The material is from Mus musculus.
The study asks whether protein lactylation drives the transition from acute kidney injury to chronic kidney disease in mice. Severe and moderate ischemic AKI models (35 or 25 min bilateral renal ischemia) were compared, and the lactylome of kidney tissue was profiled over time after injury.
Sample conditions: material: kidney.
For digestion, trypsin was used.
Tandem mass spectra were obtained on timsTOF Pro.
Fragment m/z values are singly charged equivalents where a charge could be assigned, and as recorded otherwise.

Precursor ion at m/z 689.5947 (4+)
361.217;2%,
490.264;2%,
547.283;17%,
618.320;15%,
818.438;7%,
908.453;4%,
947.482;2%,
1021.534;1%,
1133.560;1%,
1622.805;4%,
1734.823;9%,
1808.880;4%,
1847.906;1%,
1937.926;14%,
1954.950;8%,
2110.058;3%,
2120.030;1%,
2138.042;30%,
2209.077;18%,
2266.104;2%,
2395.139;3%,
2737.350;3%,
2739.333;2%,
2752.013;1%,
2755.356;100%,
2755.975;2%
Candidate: KFFQEEVIPHHTEWEK[+72.0211]AGEVSR
How sure: tentative
Observed mass: 2754.350 Da
Labelled peaks:
* 361.217 = y3
* 490.264 = y4
* 547.283 = y5
* 618.320 = y6
* 818.438 = y7
* 908.453 = b7
* 947.482 = y8
* 1021.534 = b8
* 1133.560 = y9
* 1622.805 = b13
* 1734.823 = y14
* 1808.880 = b14
* 1847.906 = y15
* 1937.926 = b15
* 2120.030 = b16-H2O
* 2138.042 = b16
* 2209.077 = b17
* 2266.104 = b18
* 2395.139 = b19
* 2755.356 = parent